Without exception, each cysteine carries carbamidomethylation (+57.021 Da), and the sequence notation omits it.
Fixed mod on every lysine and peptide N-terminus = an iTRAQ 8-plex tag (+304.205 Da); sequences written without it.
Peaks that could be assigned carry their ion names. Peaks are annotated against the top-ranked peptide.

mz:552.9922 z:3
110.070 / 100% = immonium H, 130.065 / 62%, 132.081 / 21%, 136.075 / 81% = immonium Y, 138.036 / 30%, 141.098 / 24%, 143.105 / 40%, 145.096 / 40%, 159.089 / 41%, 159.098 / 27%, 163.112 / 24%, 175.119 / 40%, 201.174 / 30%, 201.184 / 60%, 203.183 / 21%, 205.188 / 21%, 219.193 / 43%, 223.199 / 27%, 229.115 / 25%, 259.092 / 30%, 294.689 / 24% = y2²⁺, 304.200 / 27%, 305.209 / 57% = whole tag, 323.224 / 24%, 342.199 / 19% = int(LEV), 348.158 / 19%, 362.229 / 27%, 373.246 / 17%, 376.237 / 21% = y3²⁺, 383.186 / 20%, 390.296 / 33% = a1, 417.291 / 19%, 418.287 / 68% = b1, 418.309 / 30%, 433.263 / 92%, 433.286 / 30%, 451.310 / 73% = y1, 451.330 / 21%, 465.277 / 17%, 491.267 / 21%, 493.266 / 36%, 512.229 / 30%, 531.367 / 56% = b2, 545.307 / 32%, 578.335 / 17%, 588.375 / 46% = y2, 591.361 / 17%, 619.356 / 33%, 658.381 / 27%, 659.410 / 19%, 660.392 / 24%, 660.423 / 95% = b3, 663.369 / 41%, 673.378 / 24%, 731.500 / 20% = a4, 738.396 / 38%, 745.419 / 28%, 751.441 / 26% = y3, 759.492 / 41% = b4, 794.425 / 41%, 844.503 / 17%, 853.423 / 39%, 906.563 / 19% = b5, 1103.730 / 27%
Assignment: LLEVFYHK (0.99)
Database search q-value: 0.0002; Order taken from the database: none

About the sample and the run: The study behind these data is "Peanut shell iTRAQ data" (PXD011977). Origin (species): Arachis hypogaea. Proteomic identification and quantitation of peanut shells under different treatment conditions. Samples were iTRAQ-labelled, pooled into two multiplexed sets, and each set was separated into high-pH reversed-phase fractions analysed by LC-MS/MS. The sample: run type: fraction series; material: shell; extract: high-pH reversed-phase peptide fraction; itraq channels: mixed treatment conditions. The digest was prepared with trypsin. The instrument used was TripleTOF 5600.